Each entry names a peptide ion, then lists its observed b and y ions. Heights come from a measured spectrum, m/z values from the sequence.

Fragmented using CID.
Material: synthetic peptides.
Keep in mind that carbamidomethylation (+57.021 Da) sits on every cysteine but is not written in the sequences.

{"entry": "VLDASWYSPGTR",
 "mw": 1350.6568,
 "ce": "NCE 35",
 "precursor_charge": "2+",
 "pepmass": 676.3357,
 "Mz": [213.16, 276.17, 328.19, 333.19, 340.67, 399.22, 430.24, 433.71, 477.23, 486.26, 512.75, 517.27, 570.26, 626.80, 672.34, 680.34, 835.40, 866.42, 922.43, 953.45, 1019.48, 1024.48, 1076.50, 1139.51, 1177.55, 1252.60],
 "h": [0.05, 0.01, 0.11, 0.02, 0.01, 0.10, 0.79, 0.01, 0.01, 0.12, 0.01, 1.00, 0.05, 0.04, 0.01, 0.11, 0.31, 0.53, 0.23, 0.40, 0.01, 0.11, 0.01, 0.28, 0.02, 0.01],
 "ion": ["b2", "y2", "b3", "y3", "y6(2+)", "b4", "y4", "y7(2+)", "y8(2+)", "b5", "y9(2+)", "y5", "y10(2+)", "y11(2+)", "b6", "y6", "b7", "y7", "b8", "y8", "b9", "y9", "b10", "y10", "b11", "y11"]}

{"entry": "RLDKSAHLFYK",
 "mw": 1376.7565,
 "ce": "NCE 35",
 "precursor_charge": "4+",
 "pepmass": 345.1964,
 "Mz": [147.11, 171.78, 193.11, 229.13, 257.16, 260.15, 270.15, 270.19, 285.67, 289.16, 307.85, 310.18, 331.86, 336.20, 354.20, 356.87, 370.20, 385.22, 389.72, 404.72, 407.89, 411.22, 433.23, 457.24, 461.27, 497.28, 513.31, 534.80, 554.79, 570.33, 600.35, 611.33, 616.33, 671.38, 707.39, 778.42],
 "h": [0.06, 0.01, 0.01, 0.02, 0.03, 0.01, 0.24, 0.24, 0.33, 0.09, 0.05, 0.14, 0.35, 0.46, 0.07, 0.02, 0.02, 0.34, 0.09, 1.00, 0.09, 0.08, 0.53, 0.29, 0.20, 0.03, 0.03, 0.21, 0.01, 0.08, 0.01, 0.01, 0.01, 0.01, 0.01, 0.01],
 "ion": ["y1", "b4(3+)", "b3(2+)", "y3(2+)", "b4(2+)", "y6(3+)", "b7(3+)", "b2", "y4(2+)", "y7(3+)", "b8(3+)", "y2", "y8(3+)", "b6(2+)", "y5(2+)", "b9(3+)", "y9(3+)", "b3", "y6(2+)", "b7(2+)", "y10(3+)", "b10(3+)", "y7(2+)", "y3", "b8(2+)", "y8(2+)", "b4", "b9(2+)", "y9(2+)", "y4", "b5", "y10(2+)", "b10(2+)", "b6", "y5", "y6"]}

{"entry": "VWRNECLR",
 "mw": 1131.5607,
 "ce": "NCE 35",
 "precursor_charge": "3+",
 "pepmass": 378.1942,
 "Mz": [144.61, 175.12, 221.63, 224.62, 278.65, 286.15, 288.20, 289.14, 343.17, 346.16, 424.21, 442.26, 448.23, 517.25, 556.30, 577.28, 685.34, 691.32, 845.37],
 "h": [0.01, 0.01, 0.01, 0.01, 0.02, 0.05, 0.03, 0.01, 0.03, 0.01, 0.30, 0.01, 0.05, 1.00, 0.01, 0.01, 0.01, 0.01, 0.01],
 "ion": ["y2(2+)", "y1", "b3(2+)", "y3(2+)", "b4(2+)", "b2", "y2", "y4(2+)", "b5(2+)", "y5(2+)", "y6(2+)", "b3", "y3", "y7(2+)", "b4", "y4", "b5", "y5", "b6"]}

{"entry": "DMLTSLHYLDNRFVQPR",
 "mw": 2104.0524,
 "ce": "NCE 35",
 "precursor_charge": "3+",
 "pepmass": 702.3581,
 "Mz": [247.07, 250.15, 272.17, 323.69, 360.16, 399.69, 400.23, 401.74, 458.76, 461.21, 481.23, 499.30, 516.27, 572.81, 595.28, 646.37, 652.30, 654.35, 661.32, 722.88, 730.35, 779.42, 798.38, 802.47, 803.89, 822.93, 853.42, 873.46, 916.51, 917.45, 930.00, 961.44, 965.98, 995.52, 1031.54, 1074.53, 1144.62, 1189.56, 1303.60],
 "h": [0.07, 0.01, 0.02, 0.01, 0.03, 0.01, 0.02, 0.01, 1.00, 0.05, 0.01, 0.02, 0.04, 0.08, 0.01, 0.11, 0.01, 0.20, 0.04, 0.40, 0.02, 0.20, 0.06, 0.03, 0.02, 0.55, 0.03, 0.74, 0.03, 0.05, 0.60, 0.03, 0.01, 0.02, 0.02, 0.02, 0.01, 0.20, 0.01],
 "ion": ["b2", "y4(2+)", "y2", "y5(2+)", "b3", "b7(2+)", "y3", "y6(2+)", "y7(2+)", "b4", "b8(2+)", "y4", "y8(2+)", "y9(2+)", "b10(2+)", "y5", "b11(2+)", "y10(2+)", "b6", "y11(2+)", "b12(2+)", "y12(2+)", "b7", "y6", "b13(2+)", "y13(2+)", "b14(2+)", "y14(2+)", "y7", "b15(2+)", "y15(2+)", "b8", "b16(2+)", "y16(2+)", "y8", "b9", "y9", "b10", "b11"]}

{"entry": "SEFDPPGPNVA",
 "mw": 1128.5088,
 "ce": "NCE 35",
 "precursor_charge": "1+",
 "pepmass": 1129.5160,
 "Mz": [364.15, 400.22, 457.24, 554.29, 576.23, 651.35, 673.28, 730.30, 766.37, 827.36, 913.44, 941.40, 1040.47, 1042.48],
 "h": [0.01, 0.02, 0.01, 0.09, 0.01, 1.00, 0.01, 0.07, 0.07, 0.01, 0.03, 0.03, 0.26, 0.01],
 "ion": ["b3", "y4", "y5", "y6", "b5", "y7", "b6", "b7", "y8", "b8", "y9", "b9", "b10", "y10"]}

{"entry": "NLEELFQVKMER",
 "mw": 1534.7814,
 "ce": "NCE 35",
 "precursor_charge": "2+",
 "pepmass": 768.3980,
 "Mz": [228.13, 304.16, 357.18, 435.20, 469.25, 486.22, 525.79, 551.30, 563.30, 590.31, 599.30, 654.83, 662.37, 681.34, 711.38, 746.37, 790.42, 874.43, 937.49, 973.50, 1050.58, 1101.59, 1179.62, 1232.63, 1308.66, 1361.68, 1421.75],
 "h": [0.06, 0.07, 0.13, 0.40, 0.11, 0.19, 0.09, 0.01, 0.53, 0.23, 0.13, 0.43, 0.39, 0.03, 0.54, 0.23, 0.54, 0.10, 1.00, 0.18, 0.53, 0.03, 0.42, 0.07, 0.36, 0.12, 0.01],
 "ion": ["b2", "y2", "b3", "y3", "y7(2+)", "b4", "y8(2+)", "b9(2+)", "y4", "y9(2+)", "b5", "y10(2+)", "y5", "b11(2+)", "y11(2+)", "b6", "y6", "b7", "y7", "b8", "y8", "b9", "y9", "b10", "y10", "b11", "y11"]}

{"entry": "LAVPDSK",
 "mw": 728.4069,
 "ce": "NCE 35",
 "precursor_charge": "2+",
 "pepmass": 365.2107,
 "Mz": [147.11, 185.13, 223.62, 234.14, 273.15, 284.20, 308.67, 349.17, 381.25, 446.22, 496.28, 545.29, 583.31, 616.33],
 "h": [0.01, 0.59, 0.01, 0.31, 0.10, 0.38, 0.01, 0.01, 0.01, 0.85, 0.16, 1.00, 0.01, 0.16],
 "ion": ["y1", "b2", "y4(2+)", "y2", "y5(2+)", "b3", "y6(2+)", "y3", "b4", "y4", "b5", "y5", "b6", "y6"]}

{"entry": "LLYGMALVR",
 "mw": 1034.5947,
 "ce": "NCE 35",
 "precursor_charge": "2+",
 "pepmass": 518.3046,
 "Mz": [175.12, 227.18, 274.19, 295.18, 387.27, 390.24, 405.22, 447.26, 458.31, 461.76, 578.30, 589.35, 646.37, 649.34, 762.42, 809.43, 861.49, 922.52],
 "h": [0.02, 0.25, 0.05, 0.01, 0.06, 0.07, 0.15, 0.03, 0.10, 0.02, 0.06, 0.06, 0.23, 0.04, 0.05, 1.00, 0.04, 0.02],
 "ion": ["y1", "b2", "y2", "y5(2+)", "y3", "b3", "y7(2+)", "b4", "y4", "y8(2+)", "b5", "y5", "y6", "b6", "b7", "y7", "b8", "y8"]}

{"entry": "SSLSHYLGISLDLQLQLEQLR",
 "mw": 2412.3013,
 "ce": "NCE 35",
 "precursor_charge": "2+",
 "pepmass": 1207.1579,
 "Mz": [375.19, 416.26, 512.25, 523.27, 545.30, 637.32, 658.39, 675.31, 728.41, 784.95, 786.45, 788.39, 813.46, 814.44, 845.42, 870.01, 878.47, 899.53, 935.01, 951.54, 958.50, 999.53, 1020.07, 1027.59, 1045.53, 1140.67, 1158.62, 1163.64, 1255.70, 1273.64, 1368.78, 1386.73, 1455.82, 1514.78, 1568.90, 1625.92, 1627.87, 1739.01, 1755.93, 1869.01, 1902.07, 1998.05],
 "h": [0.01, 0.05, 0.06, 0.01, 0.07, 0.01, 0.14, 0.27, 0.01, 0.02, 0.19, 0.31, 0.01, 0.01, 0.22, 0.01, 0.01, 0.23, 0.01, 0.02, 0.55, 0.02, 0.09, 0.28, 0.12, 0.63, 0.11, 0.04, 0.37, 0.25, 0.28, 0.12, 1.00, 0.14, 0.15, 0.71, 0.32, 0.37, 0.07, 0.06, 0.16, 0.05],
 "ion": ["b4", "y3", "b5", "b10(2+)", "y4", "b12(2+)", "y5", "b6", "y12(2+)", "y13(2+)", "y6", "b7", "y14(2+)", "b15(2+)", "b8", "y15(2+)", "b16(2+)", "y7", "b17(2+)", "y16(2+)", "b9", "b18(2+)", "y17(2+)", "y8", "b10", "y9", "b11", "y20(2+)", "y10", "b12", "y11", "b13", "y12", "b14", "y13", "y14", "b15", "y15", "b16", "b17", "y16", "b18"]}

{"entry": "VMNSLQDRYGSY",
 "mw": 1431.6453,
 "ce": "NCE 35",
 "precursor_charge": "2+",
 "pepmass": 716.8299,
 "Mz": [231.12, 269.11, 326.13, 345.16, 432.19, 444.70, 472.73, 489.20, 501.24, 545.28, 554.27, 582.78, 601.78, 626.29, 645.30, 667.30, 673.33, 760.33, 788.36, 888.38, 944.46, 1001.47, 1088.50, 1107.53, 1164.55, 1202.54, 1251.58, 1333.58],
 "h": [0.08, 0.18, 0.16, 0.08, 0.08, 0.01, 0.01, 0.34, 0.02, 0.31, 0.05, 0.08, 0.56, 0.81, 0.34, 0.18, 0.18, 0.63, 0.17, 1.00, 0.53, 0.29, 0.31, 0.56, 0.37, 0.38, 0.13, 0.01],
 "ion": ["b2", "y2", "y3", "b3", "b4", "y7(2+)", "b8(2+)", "y4", "y8(2+)", "b5", "b9(2+)", "b10(2+)", "y10(2+)", "b11(2+)", "y5", "y11(2+)", "b6", "y6", "b7", "y7", "b8", "y8", "y9", "b9", "b10", "y10", "b11", "y11"]}

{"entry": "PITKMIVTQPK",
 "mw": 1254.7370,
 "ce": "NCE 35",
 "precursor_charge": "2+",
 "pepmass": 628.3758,
 "Mz": [211.14, 244.17, 286.17, 312.19, 342.71, 343.22, 372.22, 392.24, 440.29, 442.77, 473.27, 523.31, 555.32, 571.33, 572.34, 579.85, 684.41, 685.42, 783.48, 816.46, 884.53, 944.56, 1012.59, 1045.61, 1109.64, 1158.69],
 "h": [0.09, 0.25, 0.01, 0.16, 0.03, 0.03, 0.05, 0.02, 1.00, 0.02, 0.43, 0.44, 0.09, 0.25, 0.50, 0.17, 0.14, 0.48, 0.22, 0.75, 0.11, 0.24, 0.32, 0.48, 0.06, 0.03],
 "ion": ["b2", "y2", "b5(2+)", "b3", "b6(2+)", "y6(2+)", "y3", "b7(2+)", "b4", "b8(2+)", "y4", "y9(2+)", "b10(2+)", "b5", "y5", "y10(2+)", "b6", "y6", "b7", "y7", "b8", "y8", "b9", "y9", "b10", "y10"]}

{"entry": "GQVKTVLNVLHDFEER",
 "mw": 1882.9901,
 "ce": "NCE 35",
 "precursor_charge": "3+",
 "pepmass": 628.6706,
 "Mz": [175.12, 186.09, 207.13, 217.11, 285.16, 304.16, 307.19, 348.15, 363.73, 413.25, 416.68, 420.75, 433.20, 470.28, 473.22, 514.30, 522.76, 579.78, 580.27, 595.36, 613.37, 652.87, 685.86, 695.30, 726.40, 726.45, 736.38, 790.93, 800.43, 832.36, 840.49, 849.96, 855.45, 913.99, 939.56, 945.44, 1044.51, 1052.65, 1158.55, 1189.71, 1271.64, 1304.73, 1370.71, 1471.75],
 "h": [0.01, 0.07, 0.01, 0.01, 0.06, 0.35, 0.01, 0.02, 0.01, 0.04, 0.53, 0.06, 0.02, 0.10, 0.18, 0.04, 0.07, 0.08, 0.31, 0.22, 0.08, 0.18, 0.19, 0.52, 0.14, 0.14, 0.83, 0.66, 0.90, 1.00, 0.27, 0.58, 0.20, 0.01, 0.22, 0.29, 0.04, 0.17, 0.04, 0.01, 0.02, 0.01, 0.01, 0.01],
 "ion": ["y1", "b2", "b4(2+)", "y3(2+)", "b3", "y2", "b6(2+)", "y5(2+)", "b7(2+)", "b4", "y6(2+)", "b8(2+)", "y3", "b9(2+)", "y7(2+)", "b5", "y8(2+)", "y9(2+)", "y4", "b11(2+)", "b6", "b12(2+)", "y11(2+)", "y5", "b13(2+)", "b7", "y12(2+)", "b14(2+)", "y13(2+)", "y6", "b8", "y14(2+)", "b15(2+)", "y15(2+)", "b9", "y7", "y8", "b10", "y9", "b11", "y10", "b12", "y11", "y12"]}

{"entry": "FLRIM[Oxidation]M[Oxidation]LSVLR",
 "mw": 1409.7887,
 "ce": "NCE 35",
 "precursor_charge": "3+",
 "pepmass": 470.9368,
 "Mz": [175.12, 194.14, 209.13, 237.66, 261.16, 288.20, 294.20, 339.19, 367.72, 387.27, 412.71, 417.26, 441.23, 474.30, 497.77, 512.77, 530.34, 562.30, 575.83, 587.39, 618.85, 632.37, 677.38, 734.42, 824.42, 881.46, 937.50, 1024.53, 1150.64],
 "h": [0.11, 0.01, 0.02, 0.02, 0.22, 0.14, 0.02, 0.19, 0.18, 0.34, 0.89, 0.12, 0.22, 0.04, 0.15, 0.30, 0.15, 0.04, 1.00, 0.29, 0.03, 0.40, 0.18, 0.16, 0.13, 0.01, 0.01, 0.01, 0.01],
 "ion": ["y1", "y3(2+)", "b3(2+)", "y4(2+)", "b2", "y2", "y5(2+)", "b5(2+)", "y6(2+)", "y3", "b6(2+)", "b3", "y7(2+)", "y4", "y8(2+)", "b8(2+)", "b4", "b9(2+)", "y9(2+)", "y5", "b10(2+)", "y10(2+)", "b5", "y6", "b6", "y7", "b7", "b8", "y9"]}